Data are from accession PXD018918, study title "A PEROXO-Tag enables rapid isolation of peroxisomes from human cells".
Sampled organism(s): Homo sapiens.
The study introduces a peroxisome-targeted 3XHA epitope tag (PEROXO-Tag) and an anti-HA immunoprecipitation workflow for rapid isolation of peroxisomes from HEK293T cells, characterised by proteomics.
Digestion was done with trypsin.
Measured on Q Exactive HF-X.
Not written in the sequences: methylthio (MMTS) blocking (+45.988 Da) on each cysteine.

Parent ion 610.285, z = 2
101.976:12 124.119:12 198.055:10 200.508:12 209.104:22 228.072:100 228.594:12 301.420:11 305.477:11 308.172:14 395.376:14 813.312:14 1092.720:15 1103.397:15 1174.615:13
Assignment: AHVVPCFDASK [very likely, 90%]
Modified residues: only the fixed ones
Share of listed intensity explained: 17%
Bond coverage: 3 of 10
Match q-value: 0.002
Protein: Filamin-A (FLNA, P21333)
Species: Homo sapiens
Observed mass: 1218.555 Da
Order not shown by the fragments: A1-H2, P5-K11
Annotation: {"y7": 813.312, "b2 +AH": 209.104, "b3 +V": 308.172}